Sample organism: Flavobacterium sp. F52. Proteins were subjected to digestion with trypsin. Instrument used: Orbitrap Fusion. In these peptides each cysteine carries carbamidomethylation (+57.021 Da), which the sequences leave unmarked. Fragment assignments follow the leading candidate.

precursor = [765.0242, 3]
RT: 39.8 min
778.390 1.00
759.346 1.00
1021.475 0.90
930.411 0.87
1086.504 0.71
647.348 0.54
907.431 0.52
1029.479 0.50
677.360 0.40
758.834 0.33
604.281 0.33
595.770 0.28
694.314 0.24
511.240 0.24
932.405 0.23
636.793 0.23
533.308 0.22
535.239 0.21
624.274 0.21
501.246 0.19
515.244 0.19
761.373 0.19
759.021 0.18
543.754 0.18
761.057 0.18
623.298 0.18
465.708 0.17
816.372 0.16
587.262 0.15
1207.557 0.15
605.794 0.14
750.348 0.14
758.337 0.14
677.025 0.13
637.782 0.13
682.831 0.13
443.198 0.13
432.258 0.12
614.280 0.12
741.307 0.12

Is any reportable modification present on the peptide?
No, none to report.

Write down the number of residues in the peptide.
Residues: 19.

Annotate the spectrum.
432.258 = y(3) +WVK, 533.308 = y(4) +T, 647.348 = y(5) +N, 778.390 = y(6) +M, 907.431 = y(7) +E, 1021.475 = y(8) +N, 511.240 = y(8)(2+), 1207.557 = y(9) +W, 604.281 = y(9)(2+), 759.346 = b(6), 816.372 = b(7) +G, 930.411 = b(8) +N, 465.708 = b(8)(2+), 1029.479 = b(9) +V, 515.244 = b(9)(2+), 1086.504 = b(10) +G, 543.754 = b(10)(2+), 636.793 = b(11)(2+) +W, 758.337 = b(13)(2+) +NE, 595.770 = y(9)-NH3(2+), 624.274 = y(10)-NH3(2+), 535.239 = b(10)-NH3(2+), 759.021 = precursor-H2O(3+), 501.246 = internal NTWV

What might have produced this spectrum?
- YIDHMVGNVGWNEMNTWVK: confident

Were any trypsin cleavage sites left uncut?
No missed sites.

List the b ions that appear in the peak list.
b6, b7, b8, b9, b10, b11 and b13.